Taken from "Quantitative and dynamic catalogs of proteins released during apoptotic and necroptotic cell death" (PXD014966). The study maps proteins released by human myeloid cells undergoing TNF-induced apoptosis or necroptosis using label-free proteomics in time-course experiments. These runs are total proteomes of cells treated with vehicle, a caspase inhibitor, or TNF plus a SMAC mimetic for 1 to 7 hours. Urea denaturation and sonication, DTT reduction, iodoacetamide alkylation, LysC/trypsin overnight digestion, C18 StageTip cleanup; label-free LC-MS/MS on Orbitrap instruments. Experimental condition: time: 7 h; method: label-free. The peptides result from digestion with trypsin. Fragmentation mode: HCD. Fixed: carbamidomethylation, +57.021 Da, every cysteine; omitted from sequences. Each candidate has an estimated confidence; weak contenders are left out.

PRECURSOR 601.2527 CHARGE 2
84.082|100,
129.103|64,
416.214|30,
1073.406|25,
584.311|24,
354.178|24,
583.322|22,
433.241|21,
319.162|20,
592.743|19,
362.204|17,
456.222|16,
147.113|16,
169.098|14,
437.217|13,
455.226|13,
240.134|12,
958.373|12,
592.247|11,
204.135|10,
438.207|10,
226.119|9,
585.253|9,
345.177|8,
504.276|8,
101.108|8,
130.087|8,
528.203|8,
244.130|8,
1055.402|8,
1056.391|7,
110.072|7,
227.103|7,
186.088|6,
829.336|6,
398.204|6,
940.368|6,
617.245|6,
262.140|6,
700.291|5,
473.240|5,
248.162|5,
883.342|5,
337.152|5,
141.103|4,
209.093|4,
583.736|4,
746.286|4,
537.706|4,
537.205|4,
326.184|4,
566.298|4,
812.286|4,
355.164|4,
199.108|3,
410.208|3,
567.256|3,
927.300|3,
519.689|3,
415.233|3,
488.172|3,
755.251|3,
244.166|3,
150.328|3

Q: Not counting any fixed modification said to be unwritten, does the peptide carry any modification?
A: Modifications to report: none.

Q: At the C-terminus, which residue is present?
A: Lysine, written K.

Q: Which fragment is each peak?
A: 147.113 y1 +K, 262.140 y2 +D, 319.162 y3 +G, 456.222 y4 +H, 700.291 y6 +DE, 829.336 y7 +E, 958.373 y8 +E, 1073.406 y9 +D, 537.205 y9²⁺, 244.130 b2 +KD, 617.245 b5 +EED, 746.286 b6 +E, 883.342 b7 +H, 940.368 b8 +G, 1055.402 b9 +D, 528.203 b9²⁺, 129.103 y1-H2O, 130.087 y1-NH3, 438.207 y4-H2O, 567.256 y5-H2O, 226.119 b2-H2O, 227.103 b2-NH3, 355.164 b3-H2O, 519.689 b9-NH3²⁺, 101.108 a1, 345.177 a3, 592.247 precursor-H2O²⁺, 592.743 precursor-NH3²⁺, 84.082 immonium K-NH3, 110.072 immonium H, 537.706 y9²⁺+i

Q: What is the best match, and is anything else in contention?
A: KDEEDEHGDK (0.99)

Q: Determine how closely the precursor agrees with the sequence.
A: From the calculated m/z, 601.2520, an error of +1.1 ppm follows.

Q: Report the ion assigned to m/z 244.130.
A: The peak at m/z 244.130 is the ion b2, which here means the first 2 residues (KD), charge 1+.

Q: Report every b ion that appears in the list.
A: b2, b5, b6, b7, b8 and b9.